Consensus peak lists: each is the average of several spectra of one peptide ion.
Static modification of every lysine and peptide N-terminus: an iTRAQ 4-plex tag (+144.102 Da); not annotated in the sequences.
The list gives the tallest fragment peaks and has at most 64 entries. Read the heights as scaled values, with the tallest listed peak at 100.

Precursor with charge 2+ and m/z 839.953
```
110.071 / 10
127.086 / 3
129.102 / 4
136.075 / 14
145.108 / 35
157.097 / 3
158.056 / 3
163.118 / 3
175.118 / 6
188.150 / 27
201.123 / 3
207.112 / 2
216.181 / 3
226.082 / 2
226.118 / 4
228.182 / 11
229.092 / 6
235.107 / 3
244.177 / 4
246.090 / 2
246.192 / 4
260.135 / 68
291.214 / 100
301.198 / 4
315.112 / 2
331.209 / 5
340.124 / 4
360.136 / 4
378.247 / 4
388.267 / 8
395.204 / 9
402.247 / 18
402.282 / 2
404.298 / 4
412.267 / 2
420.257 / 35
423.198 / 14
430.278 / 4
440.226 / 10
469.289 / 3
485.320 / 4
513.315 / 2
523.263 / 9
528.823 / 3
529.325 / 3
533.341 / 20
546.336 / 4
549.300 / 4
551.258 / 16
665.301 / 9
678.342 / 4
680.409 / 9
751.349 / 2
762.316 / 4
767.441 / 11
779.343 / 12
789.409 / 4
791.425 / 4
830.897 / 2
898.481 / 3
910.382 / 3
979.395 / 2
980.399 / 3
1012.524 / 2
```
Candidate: VSVTEEVIEEEK
P(correct): 0.99
Also possible: nothing close
Chemical formula: C67[13C]6H123N15[15N]2O27 | Matched intensity: 39% | Bond coverage: 9 of 11
Ion assignments:
```
110.071 / 10 [?]
127.086 / 3 [?]
129.102 / 4 [?]
136.075 / 14 [?]
145.108 / 35 [tag ion]
157.097 / 3 [?]
158.056 / 3 [?]
163.118 / 3 [?]
175.118 / 6 [?]
188.150 / 27 [?]
201.123 / 3 [?]
207.112 / 2 [?]
216.181 / 3 [a1+]
226.082 / 2 [?]
226.118 / 4 [?]
228.182 / 11 [?]
229.092 / 6 [?]
235.107 / 3 [?]
244.177 / 4 [b1+]
246.090 / 2 [?]
246.192 / 4 [?]
260.135 / 68 [?]
291.214 / 100 [y1+]
301.198 / 4 [?]
315.112 / 2 [?]
331.209 / 5 [b2+]
340.124 / 4 [?]
360.136 / 4 [internal TEE]
378.247 / 4 [?]
388.267 / 8 [?]
395.204 / 9 [?]
402.247 / 18 [y2-H2O+]
402.282 / 2 [a3+]
404.298 / 4 [?]
412.267 / 2 [b3-H2O+]
420.257 / 35 [y2+]
423.198 / 14 [?]
430.278 / 4 [b3+]
440.226 / 10 [?]
469.289 / 3 [?]
485.320 / 4 [?]
513.315 / 2 [b4-H2O+]
523.263 / 9 [?]
528.823 / 3 [?]
529.325 / 3 [?]
533.341 / 20 [?]
546.336 / 4 [?]
549.300 / 4 [y3+]
551.258 / 16 [?]
665.301 / 9 [?]
678.342 / 4 [y4+]
680.409 / 9 [?]
751.349 / 2 [?]
762.316 / 4 [?]
767.441 / 11 [?]
779.343 / 12 [?]
789.409 / 4 [b6+]
791.425 / 4 [y5+]
830.897 / 2 [?]
898.481 / 3 [?]
910.382 / 3 [?]
979.395 / 2 [?]
980.399 / 3 [?]
1012.524 / 2 [?]
```

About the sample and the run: Sample: Plasmodium falciparum. These are HCD spectra.